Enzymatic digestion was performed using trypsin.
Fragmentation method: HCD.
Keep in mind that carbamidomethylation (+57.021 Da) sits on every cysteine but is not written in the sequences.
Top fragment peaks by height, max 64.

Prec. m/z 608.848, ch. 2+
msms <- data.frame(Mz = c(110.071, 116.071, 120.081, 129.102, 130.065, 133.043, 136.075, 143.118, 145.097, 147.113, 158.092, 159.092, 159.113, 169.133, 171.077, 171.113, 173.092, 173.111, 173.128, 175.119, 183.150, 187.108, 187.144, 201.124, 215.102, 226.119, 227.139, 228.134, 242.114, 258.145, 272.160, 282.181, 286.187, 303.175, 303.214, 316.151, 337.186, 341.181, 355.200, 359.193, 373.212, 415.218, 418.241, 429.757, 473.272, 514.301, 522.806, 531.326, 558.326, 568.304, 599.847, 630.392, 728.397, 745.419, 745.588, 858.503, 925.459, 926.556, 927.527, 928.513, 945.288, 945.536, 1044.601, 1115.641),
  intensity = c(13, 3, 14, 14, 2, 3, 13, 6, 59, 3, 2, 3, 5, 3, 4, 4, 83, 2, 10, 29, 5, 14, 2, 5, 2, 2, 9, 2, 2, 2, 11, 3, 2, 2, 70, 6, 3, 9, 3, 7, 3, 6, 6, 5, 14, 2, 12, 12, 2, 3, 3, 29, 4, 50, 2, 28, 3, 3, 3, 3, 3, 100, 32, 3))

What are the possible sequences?
TAVSLDVLDKR (confident, 99%)

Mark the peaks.
int(AV-CO) at 143.12, a2 at 145.10, y1-NH3 at 158.09, int(VS-CO) at 159.11, int(AV) at 171.11, b2 at 173.09, int(SL-CO) at 173.13, y1 at 175.12, int(VS) at 187.11, int(SL) at 201.12, int(DV) at 215.10, int(AVS) at 258.15, b3 at 272.16, y2-NH3 at 286.19, y2 at 303.21, int(SLD) at 316.15, b4-H2O at 341.18, b4 at 359.19, y6²⁺ at 373.21, int(VSLD) at 415.22, y3 at 418.24, y7²⁺ at 429.76, y8²⁺ at 473.27, y4-NH3 at 514.30, y9²⁺ at 522.81, y4 at 531.33, y10²⁺ at 558.33, prec-H2O²⁺ at 599.85, y5 at 630.39, y6-NH3 at 728.40, y6 at 745.42, y7 at 858.50, y8-H2O at 927.53, y8-NH3 at 928.51, y8 at 945.54, y9 at 1044.60, y10 at 1115.64

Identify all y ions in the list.
y1, y2, y3, y4, y5, y6, y7, y8, y9 and y10.

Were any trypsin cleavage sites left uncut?
1 left uncut: after K10.